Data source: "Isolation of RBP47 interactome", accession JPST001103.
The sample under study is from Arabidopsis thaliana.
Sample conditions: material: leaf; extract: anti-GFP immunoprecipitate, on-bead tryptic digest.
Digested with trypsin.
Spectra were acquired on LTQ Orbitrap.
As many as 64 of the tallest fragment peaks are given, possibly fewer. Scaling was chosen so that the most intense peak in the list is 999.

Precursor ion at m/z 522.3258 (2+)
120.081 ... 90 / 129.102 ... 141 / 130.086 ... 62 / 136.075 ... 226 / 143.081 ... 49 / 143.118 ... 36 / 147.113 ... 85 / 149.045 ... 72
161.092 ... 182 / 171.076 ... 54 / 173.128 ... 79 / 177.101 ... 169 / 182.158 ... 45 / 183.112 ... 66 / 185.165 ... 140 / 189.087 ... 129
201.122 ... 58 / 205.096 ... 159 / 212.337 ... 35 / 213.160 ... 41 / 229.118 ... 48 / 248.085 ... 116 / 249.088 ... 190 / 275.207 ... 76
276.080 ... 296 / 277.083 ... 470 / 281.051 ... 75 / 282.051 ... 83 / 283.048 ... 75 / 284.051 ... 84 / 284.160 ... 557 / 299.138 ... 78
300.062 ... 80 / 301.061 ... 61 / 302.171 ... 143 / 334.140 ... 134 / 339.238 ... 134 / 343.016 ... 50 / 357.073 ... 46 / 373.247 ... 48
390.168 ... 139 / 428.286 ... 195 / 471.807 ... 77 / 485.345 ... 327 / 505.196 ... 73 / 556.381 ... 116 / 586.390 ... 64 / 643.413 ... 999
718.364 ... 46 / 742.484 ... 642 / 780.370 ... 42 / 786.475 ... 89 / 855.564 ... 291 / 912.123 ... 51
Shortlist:
#1 TSLVSAPLKK, probability 99%
Chemical formula: C47H86N12O14
Matched intensity: 58%
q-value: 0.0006
Order taken from the database: P7-L8
Matched peaks: {"147.11": "y_1", "275.21": "y_2", "485.35": "y_4", "556.38": "y_5", "643.41": "y_6", "742.48": "y_7", "855.56": "y_8", "428.29": "y_8²⁺", "471.81": "y_9²⁺", "189.09": "b_2", "302.17": "b_3", "129.10": "y_1-H2O", "130.09": "y_1-NH3", "171.08": "b_2-H2O", "284.16": "b_3-H2O", "161.09": "a_2", "173.13": "SL-CO internal", "183.11": "SL-H2O internal", "185.17": "LV-CO internal", "201.12": "SL internal", "213.16": "LV internal", "339.24": "PLK internal"}